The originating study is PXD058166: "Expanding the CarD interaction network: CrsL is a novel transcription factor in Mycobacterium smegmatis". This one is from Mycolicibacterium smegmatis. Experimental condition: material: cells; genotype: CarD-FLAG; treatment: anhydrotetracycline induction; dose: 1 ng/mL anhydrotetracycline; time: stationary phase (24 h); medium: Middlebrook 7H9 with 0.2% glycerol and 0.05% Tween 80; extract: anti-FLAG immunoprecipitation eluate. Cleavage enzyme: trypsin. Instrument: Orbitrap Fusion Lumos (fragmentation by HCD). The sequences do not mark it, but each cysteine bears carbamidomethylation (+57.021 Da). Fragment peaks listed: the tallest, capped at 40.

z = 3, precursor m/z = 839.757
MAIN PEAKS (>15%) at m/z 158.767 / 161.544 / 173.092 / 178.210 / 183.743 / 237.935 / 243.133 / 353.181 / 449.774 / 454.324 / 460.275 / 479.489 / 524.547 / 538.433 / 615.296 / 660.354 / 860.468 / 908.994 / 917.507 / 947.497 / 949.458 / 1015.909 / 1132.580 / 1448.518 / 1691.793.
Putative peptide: TAEEIAAEQSELLGGASTVAELEAK
How sure: high, 90%
Modifications: none
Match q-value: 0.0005
Measured neutral mass: 2516.249 Da
Order not fixed by the main ion series: T1-A2, E3-A6, A7-L13, G14-A16, T18-V19, A20-E21, L22-K25
Identified fragments: 173.092 [b2]; 460.275 [y4]; 615.296 [b6]; 660.354 [y6]; 860.468 [y8]; 947.497 [y9]; 1132.580 [y12]